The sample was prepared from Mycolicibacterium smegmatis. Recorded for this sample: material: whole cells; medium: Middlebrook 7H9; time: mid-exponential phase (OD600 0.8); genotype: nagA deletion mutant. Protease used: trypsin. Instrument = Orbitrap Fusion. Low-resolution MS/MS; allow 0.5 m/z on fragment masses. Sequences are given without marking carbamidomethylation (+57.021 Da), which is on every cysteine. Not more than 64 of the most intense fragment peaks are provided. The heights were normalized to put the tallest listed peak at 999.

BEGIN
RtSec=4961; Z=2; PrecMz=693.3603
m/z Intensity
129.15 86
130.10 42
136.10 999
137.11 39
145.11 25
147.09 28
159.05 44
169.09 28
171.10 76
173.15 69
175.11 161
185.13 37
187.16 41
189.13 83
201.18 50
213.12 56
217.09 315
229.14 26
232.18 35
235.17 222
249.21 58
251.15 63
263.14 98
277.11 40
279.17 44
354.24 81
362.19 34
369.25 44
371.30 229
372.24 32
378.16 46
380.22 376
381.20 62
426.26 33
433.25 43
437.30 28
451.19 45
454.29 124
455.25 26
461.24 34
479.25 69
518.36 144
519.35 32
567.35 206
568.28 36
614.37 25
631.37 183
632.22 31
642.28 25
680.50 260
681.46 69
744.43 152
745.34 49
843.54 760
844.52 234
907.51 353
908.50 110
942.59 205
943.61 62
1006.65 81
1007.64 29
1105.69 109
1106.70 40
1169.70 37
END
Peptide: TDYVYLLM[Oxidation]PVR, very strong, 99%
Modified residues: oxidation on M8 | Theoretical neutral mass: 1384.7061 Da | Source protein: Beta sliding clamp (dnaN, A0QND6) | Position in protein: 384-394 | Neutral mass: 1384.706 Da | Residues whose order the peaks leave open: T1-D2, P9-V10
Matched peaks: 136.10 (imm. Y), 175.11 (y1), 189.13 (a2), 217.09 (b2), 354.24 (y3-NH3), 362.19 (b3-H2O), 371.30 (y3), 372.24 (y3 M+1), 380.22 (b3), 381.20 (b3 M+1), 451.19 (a4), 454.29 (y7++), 461.24 (b4-H2O), 479.25 (b4), 518.36 (y4), 519.35 (y4 M+1), 631.37 (y5), 632.22 (y5 M+1), 642.28 (b5), 744.43 (y6), 745.34 (y6 M+1), 907.51 (y7), 908.50 (y7 M+1), 1006.65 (y8), 1007.64 (y8 M+1), 1169.70 (y9)